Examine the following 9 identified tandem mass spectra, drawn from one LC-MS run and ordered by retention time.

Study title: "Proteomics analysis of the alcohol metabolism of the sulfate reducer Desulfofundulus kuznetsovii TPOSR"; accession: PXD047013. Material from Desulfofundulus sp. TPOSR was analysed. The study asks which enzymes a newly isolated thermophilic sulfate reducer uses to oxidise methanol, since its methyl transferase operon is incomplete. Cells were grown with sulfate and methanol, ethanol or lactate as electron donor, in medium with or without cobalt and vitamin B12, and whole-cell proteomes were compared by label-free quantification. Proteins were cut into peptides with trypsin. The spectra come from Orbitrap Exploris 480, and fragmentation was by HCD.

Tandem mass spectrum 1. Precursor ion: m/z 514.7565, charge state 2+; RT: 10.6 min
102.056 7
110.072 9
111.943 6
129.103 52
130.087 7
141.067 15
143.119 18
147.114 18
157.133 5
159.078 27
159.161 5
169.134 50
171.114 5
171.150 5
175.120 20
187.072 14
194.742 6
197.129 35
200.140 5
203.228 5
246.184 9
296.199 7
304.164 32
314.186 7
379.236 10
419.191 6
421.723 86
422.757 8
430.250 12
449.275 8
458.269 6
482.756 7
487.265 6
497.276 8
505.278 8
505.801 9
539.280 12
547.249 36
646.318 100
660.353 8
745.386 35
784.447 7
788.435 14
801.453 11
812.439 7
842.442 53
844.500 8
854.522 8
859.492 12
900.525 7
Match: GEPVVQDER (0.99)
Explained peaks: 102.056: Imm-E, 159.078: a2, 169.134: int PV-CO, 175.120: y1, 187.072: b2, 197.129: int PV, 296.199: int PVV, 304.164: y2, 419.191: y3, 421.723: y7^2+, 547.249: y4, 646.318: y5, 745.386: y6, 842.442: y7

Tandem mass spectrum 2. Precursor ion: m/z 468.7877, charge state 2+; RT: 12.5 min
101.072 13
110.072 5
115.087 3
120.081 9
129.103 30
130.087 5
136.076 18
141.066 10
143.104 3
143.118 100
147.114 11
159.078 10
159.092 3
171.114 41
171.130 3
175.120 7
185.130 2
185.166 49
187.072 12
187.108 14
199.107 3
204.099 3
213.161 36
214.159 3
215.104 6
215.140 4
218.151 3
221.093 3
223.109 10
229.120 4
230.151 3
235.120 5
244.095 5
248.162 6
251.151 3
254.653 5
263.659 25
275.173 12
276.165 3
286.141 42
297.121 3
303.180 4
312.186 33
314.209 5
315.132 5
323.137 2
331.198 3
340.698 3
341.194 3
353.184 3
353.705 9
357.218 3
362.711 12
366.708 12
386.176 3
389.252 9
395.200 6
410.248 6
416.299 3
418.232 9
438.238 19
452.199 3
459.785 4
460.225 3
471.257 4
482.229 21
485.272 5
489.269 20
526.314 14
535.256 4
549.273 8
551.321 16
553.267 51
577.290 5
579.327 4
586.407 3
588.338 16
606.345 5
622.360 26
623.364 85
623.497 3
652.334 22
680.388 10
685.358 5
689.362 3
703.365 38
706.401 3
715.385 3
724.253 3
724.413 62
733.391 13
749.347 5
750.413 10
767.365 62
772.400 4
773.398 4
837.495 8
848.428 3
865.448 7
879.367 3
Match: VITPHTLR (0.99)
Explained peaks: 110.072: Imm-H, 175.120: y1, 185.166: a2, 213.161: b2, 254.653: y4-H2O^2+, 263.659: y4^2+, 303.180: y5-H2O^2+, 312.186: y5^2+, 314.209: b3, 353.705: y6-H2O^2+, 362.711: y6^2+, 389.252: y3, 410.248: y7-H2O^2+, 459.785: p-H2O^2+, 526.314: y4, 623.364: y5, 706.401: y6-H2O, 724.413: y6, 837.495: y7
Likely co-fragmented peptide: ADQALYGAK [z=2] - 147.114: y1, 187.072: b2, 218.151: y2, 275.173: y3, 315.132: b3, 438.238: y4, 551.321: y5, 622.360: y6, 750.413: y7, 865.448: y8

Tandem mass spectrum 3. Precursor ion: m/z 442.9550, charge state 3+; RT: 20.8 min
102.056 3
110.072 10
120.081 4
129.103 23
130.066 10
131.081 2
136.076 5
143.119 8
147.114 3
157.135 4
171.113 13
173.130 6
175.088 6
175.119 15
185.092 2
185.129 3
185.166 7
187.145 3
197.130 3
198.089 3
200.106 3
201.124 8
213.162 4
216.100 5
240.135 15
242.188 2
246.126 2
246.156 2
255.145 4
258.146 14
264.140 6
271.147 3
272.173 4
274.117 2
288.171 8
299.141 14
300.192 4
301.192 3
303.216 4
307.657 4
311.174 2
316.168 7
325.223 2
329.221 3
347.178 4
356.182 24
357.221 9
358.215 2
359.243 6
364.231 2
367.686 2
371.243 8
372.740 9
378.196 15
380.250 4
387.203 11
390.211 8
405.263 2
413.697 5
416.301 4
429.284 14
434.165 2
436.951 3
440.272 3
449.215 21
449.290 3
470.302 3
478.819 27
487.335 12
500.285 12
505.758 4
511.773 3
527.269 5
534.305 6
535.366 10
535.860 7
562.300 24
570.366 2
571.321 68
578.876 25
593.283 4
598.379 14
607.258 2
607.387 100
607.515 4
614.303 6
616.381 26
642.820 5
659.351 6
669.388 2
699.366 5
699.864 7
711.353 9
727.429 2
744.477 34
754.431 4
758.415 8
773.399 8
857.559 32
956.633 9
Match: LGSLVIKEALKR (0.99)
Explained peaks: 102.056: Imm-E, 143.119: a2, 157.135: int AL-CO, 171.113: b2, 173.130: int SL-CO, 175.119: y1, 185.129: int AL, 185.166: int LV-CO, 201.124: int SL, 213.162: int LV, 240.135: b3-H2O, 242.188: int IK, 258.146: b3, 300.192: int SLV, 303.216: y2, 364.231: y6-NH3^2+, 372.740: y6^2+, 405.263: y11^3+, 416.301: y3, 429.284: y7^2+, 436.951: p-H2O^3+, 470.302: b5, 478.819: y8^2+, 487.335: y4, 535.366: y9^2+, 570.366: y10-NH3^2+, 578.876: y10^2+, 598.379: y11-H2O^2+, 607.387: y11^2+, 616.381: y5, 744.477: y6, 857.559: y7, 956.633: y8

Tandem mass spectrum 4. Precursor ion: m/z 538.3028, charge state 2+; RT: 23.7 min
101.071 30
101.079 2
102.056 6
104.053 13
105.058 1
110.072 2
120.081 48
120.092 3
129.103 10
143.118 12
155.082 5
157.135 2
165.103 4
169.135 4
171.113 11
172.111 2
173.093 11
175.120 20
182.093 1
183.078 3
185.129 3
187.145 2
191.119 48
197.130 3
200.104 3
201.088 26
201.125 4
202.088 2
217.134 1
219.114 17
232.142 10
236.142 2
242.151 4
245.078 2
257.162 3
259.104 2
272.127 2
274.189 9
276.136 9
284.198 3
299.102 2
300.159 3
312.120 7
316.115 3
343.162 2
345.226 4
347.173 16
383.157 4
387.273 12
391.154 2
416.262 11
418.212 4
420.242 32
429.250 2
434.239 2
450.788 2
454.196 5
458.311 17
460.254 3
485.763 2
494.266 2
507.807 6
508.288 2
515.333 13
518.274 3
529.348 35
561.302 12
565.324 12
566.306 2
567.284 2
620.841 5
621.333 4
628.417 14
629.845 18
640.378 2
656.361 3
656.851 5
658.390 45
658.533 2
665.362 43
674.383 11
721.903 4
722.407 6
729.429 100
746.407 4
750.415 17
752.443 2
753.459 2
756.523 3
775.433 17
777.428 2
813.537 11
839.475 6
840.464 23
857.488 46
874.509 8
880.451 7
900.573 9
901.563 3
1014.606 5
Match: AFQAEAALVR (0.99)
Explained peaks: 101.071: Imm-Q, 102.056: Imm-E, 120.081: Imm-F, 157.135: int AL-CO, 172.111: int QA-CO, 175.120: y1, 185.129: int AL, 191.119: a2, 200.104: int QA, 219.114: b2, 257.162: y2-NH3, 272.127: int AEA, 274.189: y2, 276.136: int FQ, 284.198: int ALV, 343.162: int AEAA, 347.173: b3, 387.273: y3, 418.212: b4, 420.242: y8-H2O^2+, 429.250: y8^2+, 458.311: y4, 494.266: y9-NH3^2+, 529.348: y5, 640.378: y6-H2O, 658.390: y6, 729.429: y7, 839.475: y8-H2O, 840.464: y8-NH3, 857.488: y8
Likely co-fragmented peptide: AEVTLTIDGR [z=2] - 201.088: b2, 232.142: y2, 300.159: b3, 460.254: y4, 561.302: y5, 674.383: y6, 775.433: y7, 874.509: y8

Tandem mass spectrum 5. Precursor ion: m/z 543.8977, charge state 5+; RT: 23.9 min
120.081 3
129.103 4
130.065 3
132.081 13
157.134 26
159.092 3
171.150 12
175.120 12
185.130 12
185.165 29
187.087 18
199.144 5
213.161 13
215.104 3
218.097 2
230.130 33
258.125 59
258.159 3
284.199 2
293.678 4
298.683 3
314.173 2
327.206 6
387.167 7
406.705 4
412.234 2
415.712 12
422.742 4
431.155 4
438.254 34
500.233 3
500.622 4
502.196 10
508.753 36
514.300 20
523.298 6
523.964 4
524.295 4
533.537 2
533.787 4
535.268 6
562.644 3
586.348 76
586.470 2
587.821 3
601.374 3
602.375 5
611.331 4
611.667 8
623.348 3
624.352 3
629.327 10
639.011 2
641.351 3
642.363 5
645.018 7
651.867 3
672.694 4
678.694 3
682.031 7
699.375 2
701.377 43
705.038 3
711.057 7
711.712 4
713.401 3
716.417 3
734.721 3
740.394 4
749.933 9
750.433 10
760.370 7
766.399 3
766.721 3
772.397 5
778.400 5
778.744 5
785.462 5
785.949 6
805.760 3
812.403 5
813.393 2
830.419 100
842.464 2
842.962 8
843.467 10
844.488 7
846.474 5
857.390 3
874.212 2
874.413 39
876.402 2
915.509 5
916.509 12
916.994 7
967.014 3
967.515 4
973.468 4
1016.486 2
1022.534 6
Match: AIVVDSPTTFDAPVKEPERFKAAAR (0.99)
Explained peaks: 120.081: Imm-F, 157.134: a2, 175.120: y1, 185.130: b2, 284.199: b3, 514.300: y9-H2O^2+, 523.298: y9^2+, 523.964: y14^3+, 524.295: y14^3+ isotope, 587.821: y10^2+, 611.331: y16^3+, 611.667: y16^3+ isotope, 645.018: y17^3+, 651.867: y11^2+, 678.694: y18^3+, 711.057: y19^3+, 749.933: y13^2+, 750.433: y13^2+ isotope, 778.400: y21^3+, 785.462: y14^2+, 842.962: y15^2+, 843.467: y15^2+ isotope, 916.509: y16^2+, 967.014: y17^2+, 967.515: y17^2+ isotope

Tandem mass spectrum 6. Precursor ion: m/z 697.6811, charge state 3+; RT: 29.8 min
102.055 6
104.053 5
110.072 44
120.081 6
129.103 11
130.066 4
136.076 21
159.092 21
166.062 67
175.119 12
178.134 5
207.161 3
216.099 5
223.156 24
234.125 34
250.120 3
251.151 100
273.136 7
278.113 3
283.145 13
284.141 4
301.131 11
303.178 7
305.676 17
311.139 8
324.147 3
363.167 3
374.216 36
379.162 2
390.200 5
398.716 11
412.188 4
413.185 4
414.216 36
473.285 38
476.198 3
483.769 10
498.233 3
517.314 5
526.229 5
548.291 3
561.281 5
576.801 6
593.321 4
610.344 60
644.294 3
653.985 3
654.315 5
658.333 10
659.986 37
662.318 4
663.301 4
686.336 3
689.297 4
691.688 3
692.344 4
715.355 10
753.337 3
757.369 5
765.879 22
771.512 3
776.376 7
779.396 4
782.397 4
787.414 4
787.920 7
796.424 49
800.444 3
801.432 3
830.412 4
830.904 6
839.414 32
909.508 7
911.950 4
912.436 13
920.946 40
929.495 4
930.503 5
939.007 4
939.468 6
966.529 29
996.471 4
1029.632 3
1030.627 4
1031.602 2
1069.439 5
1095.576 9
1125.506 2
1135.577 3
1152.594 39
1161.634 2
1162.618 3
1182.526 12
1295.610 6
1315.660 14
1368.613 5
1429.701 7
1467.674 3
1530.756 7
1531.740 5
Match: IHYFTNYGEGLWHVAQR (0.99)
Explained peaks: 102.055: Imm-E, 110.072: Imm-H, 120.081: Imm-F, 136.076: Imm-Y, 159.092: Imm-W, 175.119: y1, 216.099: int TN, 223.156: a2, 250.120: int NY-CO, 251.151: b2, 273.136: int HY-CO, 278.113: int NY, 283.145: int YF-CO, 301.131: int HY, 303.178: y2, 305.676: y5^2+, 311.139: int YF, 324.147: int WH, 363.167: int FTN, 374.216: y3, 379.162: int TNY, 390.200: y6-NH3^2+, 398.716: y6^2+, 412.188: int YFT, 414.216: b3, 473.285: y4, 483.769: y8^2+, 526.229: int YFTN, 548.291: y9^2+, 561.281: b4, 576.801: y10^2+, 593.321: y5-NH3, 610.344: y5, 658.333: y11^2+, 659.986: y16^3+, 715.355: y12^2+, 757.369: y13-NH3^2+, 765.879: y13^2+, 776.376: b6, 779.396: y6-NH3, 796.424: y6, 830.412: y14-H2O^2+, 830.904: y14-NH3^2+, 839.414: y14^2+, 909.508: y7, 912.436: y15-NH3^2+, 920.946: y15^2+, 966.529: y8, 1095.576: y9, 1125.506: b9, 1135.577: y10-NH3, 1152.594: y10, 1182.526: b10, 1295.610: b11, 1315.660: y11, 1429.701: y12, 1530.756: y13

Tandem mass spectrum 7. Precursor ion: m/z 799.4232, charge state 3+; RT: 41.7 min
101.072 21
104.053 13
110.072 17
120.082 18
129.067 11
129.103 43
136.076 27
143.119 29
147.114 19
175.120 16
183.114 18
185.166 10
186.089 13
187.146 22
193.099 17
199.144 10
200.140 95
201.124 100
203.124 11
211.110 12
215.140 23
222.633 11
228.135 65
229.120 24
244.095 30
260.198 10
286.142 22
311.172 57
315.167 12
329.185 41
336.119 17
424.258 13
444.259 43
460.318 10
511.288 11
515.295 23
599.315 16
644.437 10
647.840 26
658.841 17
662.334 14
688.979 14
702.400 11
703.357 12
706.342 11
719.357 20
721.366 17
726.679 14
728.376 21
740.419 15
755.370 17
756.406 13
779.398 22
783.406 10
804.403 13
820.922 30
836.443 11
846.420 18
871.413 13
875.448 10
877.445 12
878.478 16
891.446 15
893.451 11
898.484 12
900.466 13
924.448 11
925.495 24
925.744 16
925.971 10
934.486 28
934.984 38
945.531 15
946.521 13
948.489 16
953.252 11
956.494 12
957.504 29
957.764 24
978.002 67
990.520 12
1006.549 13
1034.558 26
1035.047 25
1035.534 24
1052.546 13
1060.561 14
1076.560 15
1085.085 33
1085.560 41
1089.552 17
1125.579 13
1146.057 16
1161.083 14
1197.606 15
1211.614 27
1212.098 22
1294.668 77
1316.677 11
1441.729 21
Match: NLTLSGGIAQFPHDGEDALSLLK (0.99)
Explained peaks: 101.072: Imm-Q, 110.072: Imm-H, 120.082: Imm-F, 129.103: y1-H2O, 147.114: y1, 187.146: y3^2+, 200.140: a2, 211.110: b2-NH3, 228.135: b2, 260.198: y2, 311.172: b3-H2O, 315.167: int LSGG, 329.185: b3, 424.258: b4-H2O, 460.318: y4, 511.288: b5-H2O, 599.315: y11^2+, 644.437: y6, 647.840: y12^2+, 721.366: y13^2+, 820.922: y15^2+, 925.971: y18-NH3^2+, 934.486: y18^2+, 934.984: y18^2+ isotope, 945.531: y9, 978.002: y19^2+, 1060.561: y10, 1076.560: y21-NH3^2+, 1085.560: b11-NH3, 1125.579: b22^2+, 1197.606: y11, 1294.668: y12, 1441.729: y13

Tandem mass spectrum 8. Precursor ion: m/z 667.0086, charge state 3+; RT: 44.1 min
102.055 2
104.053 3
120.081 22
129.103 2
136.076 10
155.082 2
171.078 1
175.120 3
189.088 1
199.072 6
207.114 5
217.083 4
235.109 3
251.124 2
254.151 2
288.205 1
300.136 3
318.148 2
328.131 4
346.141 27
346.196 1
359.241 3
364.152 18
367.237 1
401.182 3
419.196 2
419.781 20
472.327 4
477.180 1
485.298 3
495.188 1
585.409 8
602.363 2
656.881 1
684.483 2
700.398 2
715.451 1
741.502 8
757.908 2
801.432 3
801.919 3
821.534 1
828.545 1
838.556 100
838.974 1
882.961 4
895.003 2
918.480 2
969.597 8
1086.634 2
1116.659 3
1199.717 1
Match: YAYSDAELEEILKEIGR (0.90)
Explained peaks: 102.055: Imm-E, 136.076: Imm-Y, 175.120: y1, 207.114: a2, 235.109: b2, 602.363: y5, 700.398: y12^2+, 715.451: y6, 757.908: y13^2+, 801.432: y14^2+, 828.545: y7, 882.961: y15^2+, 918.480: y16^2+, 1086.634: y9, 1199.717: y10
Likely co-fragmented peptide: ESFMPGVLLAIR [z=2] - 217.083: b2, 288.205: y2, 359.241: y3, 364.152: b3, 472.327: y4, 585.409: y5, 684.483: y6, 741.502: y7, 838.556: y8, 969.597: y9

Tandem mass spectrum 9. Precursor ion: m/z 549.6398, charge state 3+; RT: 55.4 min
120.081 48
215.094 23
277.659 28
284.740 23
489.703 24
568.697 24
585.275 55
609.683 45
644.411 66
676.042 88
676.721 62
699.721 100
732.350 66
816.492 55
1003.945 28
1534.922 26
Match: RQDGQFVTAGSILVR (0.90)
Explained peaks: 120.081: Imm-F, 585.275: b5, 644.411: y6, 732.350: b6, 816.492: y8